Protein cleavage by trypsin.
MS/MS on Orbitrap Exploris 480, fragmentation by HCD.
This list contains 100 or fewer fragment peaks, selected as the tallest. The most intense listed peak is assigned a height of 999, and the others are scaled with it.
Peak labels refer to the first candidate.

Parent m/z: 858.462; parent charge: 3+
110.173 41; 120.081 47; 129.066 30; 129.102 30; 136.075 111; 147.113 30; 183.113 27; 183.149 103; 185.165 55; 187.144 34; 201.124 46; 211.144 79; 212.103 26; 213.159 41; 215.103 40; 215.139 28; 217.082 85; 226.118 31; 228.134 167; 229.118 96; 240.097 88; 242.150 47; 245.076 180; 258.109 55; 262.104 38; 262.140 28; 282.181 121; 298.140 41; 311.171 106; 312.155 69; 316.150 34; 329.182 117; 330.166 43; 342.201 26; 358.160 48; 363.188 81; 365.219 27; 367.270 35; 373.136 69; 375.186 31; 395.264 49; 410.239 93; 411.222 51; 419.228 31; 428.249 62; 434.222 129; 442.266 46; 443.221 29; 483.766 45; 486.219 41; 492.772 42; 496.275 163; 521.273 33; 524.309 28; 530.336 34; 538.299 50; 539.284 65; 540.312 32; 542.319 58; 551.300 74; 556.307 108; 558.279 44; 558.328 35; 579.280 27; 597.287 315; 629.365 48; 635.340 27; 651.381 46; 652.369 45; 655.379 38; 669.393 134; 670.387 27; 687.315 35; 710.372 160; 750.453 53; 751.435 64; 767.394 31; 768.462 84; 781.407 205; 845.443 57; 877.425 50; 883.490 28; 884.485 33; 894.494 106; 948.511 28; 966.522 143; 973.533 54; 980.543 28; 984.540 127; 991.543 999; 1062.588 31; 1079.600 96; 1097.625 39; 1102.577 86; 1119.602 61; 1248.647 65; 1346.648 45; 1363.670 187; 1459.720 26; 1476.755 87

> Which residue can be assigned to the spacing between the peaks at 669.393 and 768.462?
Between the peaks lies a gap of 99.069, matching valine (V), for which the residue mass is 99.068.

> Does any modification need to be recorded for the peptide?
No, none.

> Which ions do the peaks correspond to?
mz,ion
147.113,y1 +K
262.140,y2 +D
363.188,y3 +T
434.222,y4 +A
597.287,y5 +Y
710.372,y6 +I
781.407,y7 +A
894.494,y8 +L
991.543,y9 +P
496.275,y9++
1119.602,y10 +Q
1248.647,y11 +E
1363.670,y12 +D
1476.755,y13 +I
228.134,b2 +IN
329.182,b3 +T
428.249,b4 +V
556.307,b5 +Q
669.393,b6 +I
768.462,b7 +V
883.490,b8 +D
984.540,b9 +T
1097.625,b10 +I
129.102,y1-H2O
579.280,y5-H2O
973.533,y9-H2O
1102.577,y10-NH3
551.300,y10-H2O++
1346.648,y12-NH3
1459.720,y13-NH3
311.171,b3-H2O
312.155,b3-NH3
410.239,b4-H2O
411.222,b4-NH3
538.299,b5-H2O
539.284,b5-NH3
651.381,b6-H2O
652.369,b6-NH3
750.453,b7-H2O
751.435,b7-NH3
966.522,b9-H2O
1079.600,b10-H2O
183.113,internal TV-H2O
183.149,internal PL-CO
185.165,internal IV-CO
187.144,internal TI-CO
201.124,internal TV
211.144,internal PL
213.159,internal IV
215.103,internal VD
215.139,internal TI
217.082,internal DT
226.118,internal QP
229.118,internal ID
240.097,internal EQ-H2O
242.150,internal QI
245.076,internal DE
258.109,internal EQ
282.181,internal PLA
298.140,internal VDT-H2O
316.150,internal VDT
330.166,internal DTI
342.201,internal IID
358.160,internal IDE
373.136,internal DEQ
395.264,internal PLAI
419.228,internal AIYA
442.266,internal TVQI
443.221,internal NTVQ
486.219,internal IDEQ
558.328,internal PLAIY
629.365,internal PLAIYA
136.075,imm(Y)

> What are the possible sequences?
  INTVQIVDTIIDEQPLAIYATDK (high)

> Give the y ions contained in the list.
y1, y2, y3, y4, y5, y6, y7, y8, y9, y10, y11, y12 and y13.